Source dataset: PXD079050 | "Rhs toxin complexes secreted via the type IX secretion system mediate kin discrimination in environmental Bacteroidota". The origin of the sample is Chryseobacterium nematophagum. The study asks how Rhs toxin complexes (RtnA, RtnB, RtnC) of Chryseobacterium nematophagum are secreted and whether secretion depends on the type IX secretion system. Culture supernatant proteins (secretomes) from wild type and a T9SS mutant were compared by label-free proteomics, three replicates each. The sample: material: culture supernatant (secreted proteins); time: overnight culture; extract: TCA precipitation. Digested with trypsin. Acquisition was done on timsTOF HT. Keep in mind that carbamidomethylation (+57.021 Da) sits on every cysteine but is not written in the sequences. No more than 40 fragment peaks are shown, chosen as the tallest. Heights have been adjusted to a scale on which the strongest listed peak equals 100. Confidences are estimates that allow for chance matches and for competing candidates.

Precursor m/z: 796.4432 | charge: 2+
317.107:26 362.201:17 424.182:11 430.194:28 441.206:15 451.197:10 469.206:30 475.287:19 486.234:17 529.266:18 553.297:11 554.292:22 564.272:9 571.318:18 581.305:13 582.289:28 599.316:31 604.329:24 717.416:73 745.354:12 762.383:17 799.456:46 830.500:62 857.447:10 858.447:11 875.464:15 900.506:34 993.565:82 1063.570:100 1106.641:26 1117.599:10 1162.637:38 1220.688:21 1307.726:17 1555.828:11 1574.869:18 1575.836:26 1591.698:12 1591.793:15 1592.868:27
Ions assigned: y3 +TNK (362.201), y4 +L (475.287), y5 +E (604.329), y6 +I (717.416), y7 +I (830.500), y8 +Y (993.565), y9 +I (1106.641), y10 +N (1220.688), y11 +S (1307.726), b5 (486.234), b6 +I (599.316), b7 +Y (762.383), b8 +I (875.464), b10 +IE (1117.599), b5-NH3 (469.206), b6-H2O (581.305), b6-NH3 (582.289), b7-NH3 (745.354), b8-H2O (857.447), b8-NH3 (858.447), a6 (571.318)
First choice: LGNSNIYIIELTNK
Posterior probability: 0.99
Modified residues: none
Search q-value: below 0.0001
Species: Chryseobacterium nematophagum
Observed mass: 1590.872 Da
Stretches of unproven order: L1-N3, T12-K14
Likely co-fragmented peptide: SNDLVYTPIEEAIK, charge 2, m/z 796.42; its peaks: b4 (430.194), b5 (529.266), y7 (799.456), y8 (900.506), y9 (1063.570), y10 (1162.637)